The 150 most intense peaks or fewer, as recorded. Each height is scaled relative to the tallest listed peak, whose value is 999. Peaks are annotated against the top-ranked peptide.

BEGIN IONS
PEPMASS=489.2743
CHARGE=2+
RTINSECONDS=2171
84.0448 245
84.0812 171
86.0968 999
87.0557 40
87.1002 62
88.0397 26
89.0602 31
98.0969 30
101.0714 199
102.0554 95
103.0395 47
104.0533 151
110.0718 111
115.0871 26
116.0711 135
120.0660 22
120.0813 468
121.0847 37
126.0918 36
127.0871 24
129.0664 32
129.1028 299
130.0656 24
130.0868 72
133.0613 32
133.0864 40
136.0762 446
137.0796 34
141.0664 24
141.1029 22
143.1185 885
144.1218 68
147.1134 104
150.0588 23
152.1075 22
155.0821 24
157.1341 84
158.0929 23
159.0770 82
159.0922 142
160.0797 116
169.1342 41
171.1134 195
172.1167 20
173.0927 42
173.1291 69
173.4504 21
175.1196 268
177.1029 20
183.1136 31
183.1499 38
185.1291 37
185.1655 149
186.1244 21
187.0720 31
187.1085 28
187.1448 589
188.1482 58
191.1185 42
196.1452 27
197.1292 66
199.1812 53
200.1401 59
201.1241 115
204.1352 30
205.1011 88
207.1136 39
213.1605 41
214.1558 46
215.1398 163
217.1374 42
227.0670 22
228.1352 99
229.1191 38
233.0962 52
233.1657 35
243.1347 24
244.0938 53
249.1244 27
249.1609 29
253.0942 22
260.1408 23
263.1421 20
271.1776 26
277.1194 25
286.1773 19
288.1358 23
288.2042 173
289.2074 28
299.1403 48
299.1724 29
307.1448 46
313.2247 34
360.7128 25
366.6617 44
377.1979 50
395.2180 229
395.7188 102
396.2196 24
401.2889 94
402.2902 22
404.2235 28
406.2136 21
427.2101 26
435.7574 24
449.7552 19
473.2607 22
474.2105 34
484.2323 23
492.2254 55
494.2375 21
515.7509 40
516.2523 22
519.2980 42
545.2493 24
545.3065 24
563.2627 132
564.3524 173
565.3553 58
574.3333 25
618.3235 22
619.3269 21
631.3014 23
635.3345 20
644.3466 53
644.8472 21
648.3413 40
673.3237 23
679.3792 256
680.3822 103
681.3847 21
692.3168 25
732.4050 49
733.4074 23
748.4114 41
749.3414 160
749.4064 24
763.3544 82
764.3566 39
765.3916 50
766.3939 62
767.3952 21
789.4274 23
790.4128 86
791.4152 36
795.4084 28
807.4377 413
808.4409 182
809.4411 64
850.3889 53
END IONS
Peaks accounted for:
m/z 175.1196: y(1) +R
m/z 288.2042: y(2) +L
m/z 401.2889: y(3) +L
m/z 564.3524: y(4) +Y
m/z 679.3792: y(5) +D
m/z 807.4377: y(6) +Q
m/z 404.2235: y(6) 2+
m/z 171.1134: b(2) +AV
m/z 299.1724: b(3) +Q
m/z 158.0929: y(1)-NH3
m/z 789.4274: y(6)-H2O
m/z 790.4128: y(6)-NH3
m/z 395.2180: y(6)-H2O 2+
m/z 673.3237: b(6)-NH3
m/z 143.1185: a(2)
m/z 271.1776: a(3)
m/z 200.1401: internal VQ-CO
m/z 228.1352: internal VQ
m/z 244.0938: internal QD
m/z 84.0448: Imm-Q-NH3
m/z 86.0968: Imm-L/I
m/z 88.0397: Imm-D
m/z 101.0714: Imm-Q
m/z 136.0762: Imm-Y
m/z 87.1002: Imm-L/I isotope
m/z 137.0796: Imm-Y isotope
m/z 144.1218: a(2) isotope
m/z 172.1167: b(2) isotope
m/z 289.2074: y(2) isotope
m/z 395.7188: y(6)-H2O 2+ isotope
m/z 396.2196: y(6)-H2O 2+ 2nd isotope
m/z 402.2902: y(3) isotope
m/z 565.3553: y(4) isotope
m/z 680.3822: y(5) isotope
m/z 681.3847: y(5) 2nd isotope
m/z 791.4152: y(6)-NH3 isotope
m/z 808.4409: y(6) isotope
m/z 809.4411: y(6) 2nd isotope
Suggested sequence: AVQDYLLR
Confidence: high, 99%
Alternatives: nothing close
Formula: C44H72N12O13
Error: -0.1 ppm
Cleavages seen: 6 of 7
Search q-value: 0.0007
Neutral mass: 976.534 Da
Residues the ladder does not order: A1-V2

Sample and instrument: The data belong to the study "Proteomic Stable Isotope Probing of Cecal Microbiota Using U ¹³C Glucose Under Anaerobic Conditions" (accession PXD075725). Sample conditions: organism: mouse cecal microbiota; treatment: 100% U-13C glucose labelling; medium: deoxygenated M9 medium with 0.3 g/L sodium thioglycolate; setting: anaerobic incubation. The enzyme used for digestion was trypsin. Spectra from Orbitrap Fusion Lumos, fragmentation method HCD.